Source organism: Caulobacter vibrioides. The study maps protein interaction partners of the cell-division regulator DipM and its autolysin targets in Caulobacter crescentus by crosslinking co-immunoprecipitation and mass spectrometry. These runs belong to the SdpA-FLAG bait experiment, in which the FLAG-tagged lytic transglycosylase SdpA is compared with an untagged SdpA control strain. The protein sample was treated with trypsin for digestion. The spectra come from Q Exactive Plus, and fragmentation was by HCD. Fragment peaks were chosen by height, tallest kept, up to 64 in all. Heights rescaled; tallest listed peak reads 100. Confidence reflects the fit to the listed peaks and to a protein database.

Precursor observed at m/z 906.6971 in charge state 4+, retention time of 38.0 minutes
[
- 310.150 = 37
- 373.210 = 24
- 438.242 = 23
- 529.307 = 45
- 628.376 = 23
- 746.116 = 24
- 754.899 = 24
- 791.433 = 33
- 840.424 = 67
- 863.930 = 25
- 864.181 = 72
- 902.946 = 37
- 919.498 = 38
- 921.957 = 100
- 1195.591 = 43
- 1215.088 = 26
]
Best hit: TAHKNGTTLREEAVGGGYLTNEEFEQYVRPEK
How sure: probable
Other candidates: none
Modified residues: none; Molecular formula: C157H243N45O54; Theoretical neutral mass: 3622.7652 Da; Matched intensity: 75%; Bonds covered: 11 of 31; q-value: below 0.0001; Species: Caulobacter vibrioides; Precursor neutral mass: 3622.759 Da; Order not fixed by the main ion series: T1-H3, N5-V14, L19-E23, F24-E25, P30-K32
Annotation:
373.210	y3 +PEK
529.307	y4 +R
628.376	y5 +V
791.433	y6 +Y
919.498	y7 +Q
1195.591	y9 +FE
310.150	b3 +TAH
438.242	b4 +K
754.899	b14^2+
840.424	b17^2+ +GGG
921.957	b18^2+ +Y
1215.088	b23^2+